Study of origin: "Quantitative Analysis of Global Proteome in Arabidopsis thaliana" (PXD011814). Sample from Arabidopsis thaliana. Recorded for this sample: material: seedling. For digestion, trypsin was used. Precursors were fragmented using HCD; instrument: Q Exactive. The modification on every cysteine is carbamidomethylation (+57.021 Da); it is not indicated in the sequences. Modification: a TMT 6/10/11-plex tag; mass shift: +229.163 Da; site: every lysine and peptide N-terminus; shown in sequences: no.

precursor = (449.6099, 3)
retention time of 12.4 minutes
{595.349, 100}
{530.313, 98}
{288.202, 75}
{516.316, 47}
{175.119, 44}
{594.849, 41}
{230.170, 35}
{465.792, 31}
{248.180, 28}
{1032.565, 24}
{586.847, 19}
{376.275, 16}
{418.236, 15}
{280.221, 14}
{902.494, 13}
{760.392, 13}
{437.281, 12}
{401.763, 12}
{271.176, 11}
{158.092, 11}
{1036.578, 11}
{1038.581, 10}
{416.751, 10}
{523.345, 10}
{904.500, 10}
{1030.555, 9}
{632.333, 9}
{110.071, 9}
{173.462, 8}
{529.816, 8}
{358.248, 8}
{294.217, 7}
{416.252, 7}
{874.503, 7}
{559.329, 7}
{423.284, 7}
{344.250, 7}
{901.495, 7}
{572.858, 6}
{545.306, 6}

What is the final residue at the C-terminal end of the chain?
R (arginine).

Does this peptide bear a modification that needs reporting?
No, none.

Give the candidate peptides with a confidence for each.
KQSAGELR
Confidence: 99%
Competing matches: none found

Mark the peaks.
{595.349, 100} unassigned
{530.313, 98} b6^2
{288.202, 75} y2
{516.316, 47} unassigned
{175.119, 44} y1
{594.849, 41} unassigned
{230.170, 35} tag ion
{465.792, 31} b5^2
{248.180, 28} unassigned
{1032.565, 24} unassigned
{586.847, 19} b7^2
{376.275, 16} unassigned
{418.236, 15} unassigned
{280.221, 14} unassigned
{902.494, 13} unassigned
{760.392, 13} y7
{437.281, 12} b4^2
{401.763, 12} b3^2
{271.176, 11} y2-17
{158.092, 11} y1-17
{1036.578, 11} unassigned
{1038.581, 10} unassigned
{416.751, 10} unassigned
{523.345, 10} unassigned
{904.500, 10} unassigned
{1030.555, 9} unassigned
{632.333, 9} y6
{110.071, 9} unassigned
{173.462, 8} unassigned
{529.816, 8} unassigned
{358.248, 8} b2^2
{294.217, 7} b1^2
{416.252, 7} unassigned
{874.503, 7} unassigned
{559.329, 7} unassigned
{423.284, 7} unassigned
{344.250, 7} unassigned
{901.495, 7} unassigned
{572.858, 6} unassigned
{545.306, 6} y5

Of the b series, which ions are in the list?
b1, b2, b3, b4, b5, b6 and b7.

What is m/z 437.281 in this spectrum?
The signal at m/z 437.281 is annotated b4^2: the first 4 residues (KQSA), charge 2+.